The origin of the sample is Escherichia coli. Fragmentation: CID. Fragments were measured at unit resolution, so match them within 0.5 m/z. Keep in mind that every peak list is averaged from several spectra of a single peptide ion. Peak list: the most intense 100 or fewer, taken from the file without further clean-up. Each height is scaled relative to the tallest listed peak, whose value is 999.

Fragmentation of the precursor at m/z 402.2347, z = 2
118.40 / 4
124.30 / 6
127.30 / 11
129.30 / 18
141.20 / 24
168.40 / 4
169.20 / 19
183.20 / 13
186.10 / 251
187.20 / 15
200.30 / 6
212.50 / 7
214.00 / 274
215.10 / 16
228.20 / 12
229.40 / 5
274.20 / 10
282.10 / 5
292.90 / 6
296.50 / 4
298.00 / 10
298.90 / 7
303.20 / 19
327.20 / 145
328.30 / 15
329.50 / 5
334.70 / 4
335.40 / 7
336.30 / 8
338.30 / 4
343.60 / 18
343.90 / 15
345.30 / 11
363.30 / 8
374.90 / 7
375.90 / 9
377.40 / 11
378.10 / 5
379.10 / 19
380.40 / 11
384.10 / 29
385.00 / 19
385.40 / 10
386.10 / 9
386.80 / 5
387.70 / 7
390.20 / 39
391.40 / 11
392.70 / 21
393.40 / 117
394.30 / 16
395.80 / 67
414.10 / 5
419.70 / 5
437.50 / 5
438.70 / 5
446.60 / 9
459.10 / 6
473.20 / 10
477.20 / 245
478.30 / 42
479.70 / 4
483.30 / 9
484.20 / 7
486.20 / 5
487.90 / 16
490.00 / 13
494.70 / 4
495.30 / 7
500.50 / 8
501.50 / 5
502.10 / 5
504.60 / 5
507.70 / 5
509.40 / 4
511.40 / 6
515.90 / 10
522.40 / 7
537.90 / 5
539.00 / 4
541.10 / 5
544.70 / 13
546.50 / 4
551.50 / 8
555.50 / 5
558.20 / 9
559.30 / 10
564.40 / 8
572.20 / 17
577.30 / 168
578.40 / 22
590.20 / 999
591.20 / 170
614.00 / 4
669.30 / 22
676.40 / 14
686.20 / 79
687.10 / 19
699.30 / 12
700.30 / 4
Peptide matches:
- NVLSSGKV, probability 99%
Modified residues: none
Intensity explained: 70%
Bond coverage: 4 of 7
Protein match: Large ribosomal subunit protein uL24 (rplX, P60624)
Position in protein: 27-34
Organism: Escherichia coli
Order taken from the database: N1-V2, S5-K7
Assignments: 186.10 (a(2)), 214.00 (b(2)), 327.20 (b(3)), 390.20 (y(4)), 391.40 (y(4)+i), 393.40 (parent-18(2+)), 477.20 (y(5)), 478.30 (y(5)+i), 590.20 (y(6)), 591.20 (y(6)+i), 669.30 (b(7)-17), 686.20 (b(7)), 687.10 (b(7)+i)